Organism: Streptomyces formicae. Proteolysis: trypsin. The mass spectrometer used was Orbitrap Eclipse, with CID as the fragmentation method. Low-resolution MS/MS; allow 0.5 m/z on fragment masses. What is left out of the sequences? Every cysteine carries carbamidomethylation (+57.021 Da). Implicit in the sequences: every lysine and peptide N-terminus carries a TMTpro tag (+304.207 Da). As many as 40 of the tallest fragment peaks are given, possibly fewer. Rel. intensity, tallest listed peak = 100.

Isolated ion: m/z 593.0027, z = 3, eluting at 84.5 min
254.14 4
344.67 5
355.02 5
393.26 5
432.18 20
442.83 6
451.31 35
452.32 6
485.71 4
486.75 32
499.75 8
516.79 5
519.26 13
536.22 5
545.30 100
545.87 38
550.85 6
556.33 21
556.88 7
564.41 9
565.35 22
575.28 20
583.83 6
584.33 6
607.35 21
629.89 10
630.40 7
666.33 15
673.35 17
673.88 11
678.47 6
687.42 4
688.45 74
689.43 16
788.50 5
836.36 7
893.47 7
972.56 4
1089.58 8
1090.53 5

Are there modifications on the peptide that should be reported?
No reportable modification.

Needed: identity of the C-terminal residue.
That is arginine (R).

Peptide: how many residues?
The peptide has 15 residues.

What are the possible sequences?
NVGIPVGGLFSGAER (prob. 99%)

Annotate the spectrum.
393.26	b5++
432.18	y4
442.83	b6++
499.75	b8++
519.26	y5
545.30	y11++
556.33	b9++
575.28	b3
629.89	b10++
666.33	y6
673.35	b11++
688.45	b4
689.43	b4 13C
836.36	y8
893.47	y9
1089.58	y11
1090.53	y11 13C

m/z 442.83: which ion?
Ion b6++ is the peak at m/z 442.83: the first 6 residues (NVGIPV), charge 2+.

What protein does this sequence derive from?
Aminopeptidase Y (Arg, Lys, Leu preference) (KY5_6276c, A0A291QII5), residues 254 to 268.

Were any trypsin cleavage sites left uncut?
Missed cleavages: none.